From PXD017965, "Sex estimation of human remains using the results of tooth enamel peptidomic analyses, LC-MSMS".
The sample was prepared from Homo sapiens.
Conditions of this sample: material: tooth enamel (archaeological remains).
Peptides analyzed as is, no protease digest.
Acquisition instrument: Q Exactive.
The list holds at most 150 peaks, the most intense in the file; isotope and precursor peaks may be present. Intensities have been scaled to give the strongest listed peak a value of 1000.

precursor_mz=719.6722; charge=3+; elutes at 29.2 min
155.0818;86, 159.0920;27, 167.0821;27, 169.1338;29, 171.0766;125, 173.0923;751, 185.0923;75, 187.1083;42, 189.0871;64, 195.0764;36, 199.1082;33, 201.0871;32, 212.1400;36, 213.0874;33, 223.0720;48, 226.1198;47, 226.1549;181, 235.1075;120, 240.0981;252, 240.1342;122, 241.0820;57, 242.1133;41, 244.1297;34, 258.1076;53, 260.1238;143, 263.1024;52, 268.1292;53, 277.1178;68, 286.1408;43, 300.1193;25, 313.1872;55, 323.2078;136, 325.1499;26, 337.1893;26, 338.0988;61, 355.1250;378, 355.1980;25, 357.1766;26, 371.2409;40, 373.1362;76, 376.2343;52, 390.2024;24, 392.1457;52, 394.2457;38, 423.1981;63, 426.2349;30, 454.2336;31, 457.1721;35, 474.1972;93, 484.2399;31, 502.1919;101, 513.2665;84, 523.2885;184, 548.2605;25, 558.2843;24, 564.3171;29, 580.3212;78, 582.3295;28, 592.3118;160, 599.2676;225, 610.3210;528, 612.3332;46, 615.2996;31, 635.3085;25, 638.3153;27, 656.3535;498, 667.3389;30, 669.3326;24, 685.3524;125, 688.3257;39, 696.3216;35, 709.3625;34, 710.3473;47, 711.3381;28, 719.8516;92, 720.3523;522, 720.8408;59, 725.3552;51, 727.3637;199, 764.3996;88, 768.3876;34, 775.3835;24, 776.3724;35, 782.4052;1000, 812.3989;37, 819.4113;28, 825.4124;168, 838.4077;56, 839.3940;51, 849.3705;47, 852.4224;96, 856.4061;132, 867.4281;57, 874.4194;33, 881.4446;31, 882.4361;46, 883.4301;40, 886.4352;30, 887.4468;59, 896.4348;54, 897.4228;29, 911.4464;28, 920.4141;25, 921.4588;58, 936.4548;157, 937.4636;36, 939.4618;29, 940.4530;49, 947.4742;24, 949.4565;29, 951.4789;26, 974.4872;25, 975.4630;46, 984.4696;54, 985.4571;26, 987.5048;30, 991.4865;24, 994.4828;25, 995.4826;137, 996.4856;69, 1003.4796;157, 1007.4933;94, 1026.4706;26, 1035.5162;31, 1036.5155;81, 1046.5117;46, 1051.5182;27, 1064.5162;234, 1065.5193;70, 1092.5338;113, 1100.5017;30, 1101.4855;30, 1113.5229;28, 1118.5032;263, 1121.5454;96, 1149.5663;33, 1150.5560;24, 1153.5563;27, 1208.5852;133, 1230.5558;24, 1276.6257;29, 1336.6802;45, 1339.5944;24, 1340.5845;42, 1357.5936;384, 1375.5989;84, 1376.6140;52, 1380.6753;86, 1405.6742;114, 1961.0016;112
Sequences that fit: {"EQDFEKPKEEDPPKAESPG": 0.90}
Theoretical neutral mass: 2155.9910 Da; Mass error: +1.8 ppm; Explained intensity: 42%; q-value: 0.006; Taxon: Homo sapiens; Measured neutral mass: 2155.995 Da
Explained peaks:
  782.4052 y8
  173.0923 y2
  610.3210 internal-PPKAES
  1357.5936 b11-H2O
  355.1250 b3-H2O
  240.0981 b2-H2O
  599.2676 internal-PKEED
  523.2885 internal-PPKAE
  260.1238 y3
  323.2078 internal-PPK
  685.3524 y7
  502.1919 b4-H2O
  764.3996 y8-H2O
  155.0818 y2-H2O
  1380.6753 y13
  1375.5989 b11
  513.2665 internal-PKAES
  373.1362 b3
  241.0820 b2-NH3
  984.4696 b8-H2O
  258.1076 b2
  1376.6140 b11 isotope
  392.1457 internal-DFE
  286.1408 y6-NH3^2+
  242.1133 y3-H2O
  394.2457 internal-PPKA
  696.3216 internal-PKEEDP
  484.2399 internal-PKEE
  426.2349 internal-PKAE
  667.3389 y7-H2O
  949.4565 b16^2+
  897.4228 y9
  819.4113 y15^2+
  1113.5229 b9-H2O
  985.4571 b8-NH3
  337.1893 internal-EKP-H2O
  1026.4706 y10
  355.1980 internal-EKP